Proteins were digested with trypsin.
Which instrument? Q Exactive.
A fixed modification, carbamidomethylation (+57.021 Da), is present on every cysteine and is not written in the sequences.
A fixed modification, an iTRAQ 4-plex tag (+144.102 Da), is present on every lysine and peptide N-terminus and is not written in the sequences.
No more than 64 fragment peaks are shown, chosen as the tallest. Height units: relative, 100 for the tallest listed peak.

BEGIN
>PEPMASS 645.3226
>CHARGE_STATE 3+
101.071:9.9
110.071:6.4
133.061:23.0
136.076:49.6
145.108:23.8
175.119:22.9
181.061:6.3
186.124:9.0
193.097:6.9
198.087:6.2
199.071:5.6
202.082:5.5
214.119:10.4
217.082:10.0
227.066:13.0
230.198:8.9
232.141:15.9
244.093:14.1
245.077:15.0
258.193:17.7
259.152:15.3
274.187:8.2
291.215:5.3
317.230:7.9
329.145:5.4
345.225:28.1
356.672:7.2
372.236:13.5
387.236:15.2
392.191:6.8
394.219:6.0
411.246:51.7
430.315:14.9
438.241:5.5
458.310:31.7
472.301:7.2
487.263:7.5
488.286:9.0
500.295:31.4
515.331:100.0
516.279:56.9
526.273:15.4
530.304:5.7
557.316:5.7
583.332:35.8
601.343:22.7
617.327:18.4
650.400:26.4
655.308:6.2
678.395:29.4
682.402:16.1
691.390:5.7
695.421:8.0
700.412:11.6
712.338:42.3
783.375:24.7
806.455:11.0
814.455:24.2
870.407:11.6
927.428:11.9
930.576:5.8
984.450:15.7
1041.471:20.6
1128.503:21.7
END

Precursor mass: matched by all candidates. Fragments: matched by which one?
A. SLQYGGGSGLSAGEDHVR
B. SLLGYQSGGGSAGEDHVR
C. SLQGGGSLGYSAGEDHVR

B, which is SLLGYQSGGGSAGEDHVR. Compare the matched b and y ions: 12 for A, 19 for B and 13 for C.

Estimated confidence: 99%
Ion assignments:
101.07	imm(Q)
110.07	imm(H)
136.08	imm(Y)
145.11	cleaved tag
175.12	y1
202.08	int SGG
217.08	int ED-CO
227.07	int ED-H2O
232.14	b1
245.08	int ED
274.19	y2
317.23	a2
345.23	b2
356.67	y6²⁺
392.19	y7²⁺
394.22	y3-NH3
411.25	y3
430.32	a3
458.31	b3
515.33	b4
526.27	y4
650.40	a5
678.40	b5
712.34	y6
783.38	y7
806.46	b6
870.41	y8
927.43	y9
984.45	y10
1041.47	y11
1128.50	y12